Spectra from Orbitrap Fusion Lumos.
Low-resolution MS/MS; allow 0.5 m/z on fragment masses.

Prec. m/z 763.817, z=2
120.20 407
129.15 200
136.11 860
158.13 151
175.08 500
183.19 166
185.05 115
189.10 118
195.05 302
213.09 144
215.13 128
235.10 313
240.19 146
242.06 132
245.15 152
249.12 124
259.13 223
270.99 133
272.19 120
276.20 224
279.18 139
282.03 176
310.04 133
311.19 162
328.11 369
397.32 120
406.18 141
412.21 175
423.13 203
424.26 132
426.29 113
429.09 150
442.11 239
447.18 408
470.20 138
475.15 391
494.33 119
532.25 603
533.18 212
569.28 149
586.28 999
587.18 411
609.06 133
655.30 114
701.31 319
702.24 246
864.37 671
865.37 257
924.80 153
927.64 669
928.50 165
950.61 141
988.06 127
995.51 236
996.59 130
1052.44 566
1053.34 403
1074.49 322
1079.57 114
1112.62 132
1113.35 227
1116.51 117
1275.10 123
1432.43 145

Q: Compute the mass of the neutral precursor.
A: Using (m/z − 1.00728) × 2, the mass is 1525.619 Da.

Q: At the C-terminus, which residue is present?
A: R = arginine.

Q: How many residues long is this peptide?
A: 12 residues long.

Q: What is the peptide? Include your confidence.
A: (-17.03)-QTDFGMYDYFTR
How sure: 99%
Runners-up: n/a

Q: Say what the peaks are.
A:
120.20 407 immonium F
129.15 200 ?
136.11 860 immonium Y
158.13 151 y1-NH3
175.08 500 y1
183.19 166 ?
185.05 115 a2
189.10 118 ?
195.05 302 b2-H2O
213.09 144 b2
215.13 128 ?
235.10 313 ?
240.19 146 ?
242.06 132 ?
245.15 152 ?
249.12 124 ?
259.13 223 y2-NH3
270.99 133 ?
272.19 120 ?
276.20 224 y2
279.18 139 ?
282.03 176 ?
310.04 133 b3-H2O
311.19 162 b3-NH3
328.11 369 b3
397.32 120 ?
406.18 141 y3-NH3
412.21 175 ?
423.13 203 y3
424.26 132 ?
426.29 113 ?
429.09 150 ?
442.11 239 ?
447.18 408 a4
470.20 138 ?
475.15 391 b4
494.33 119 ?
532.25 603 b5
533.18 212 b5 isotope
569.28 149 y4-NH3
586.28 999 y4
587.18 411 y4 isotope
609.06 133 ?
655.30 114 ?
701.31 319 y5
702.24 246 ?
864.37 671 y6
865.37 257 y6 isotope
924.80 153 ?
927.64 669 ?
928.50 165 ?
950.61 141 ?
988.06 127 ?
995.51 236 y7
996.59 130 y7 isotope
1052.44 566 y8
1053.34 403 y8 isotope
1074.49 322 ?
1079.57 114 ?
1112.62 132 ?
1113.35 227 ?
1116.51 117 ?
1275.10 123 ?
1432.43 145 ?

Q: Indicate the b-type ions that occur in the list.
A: b2, b3, b4 and b5.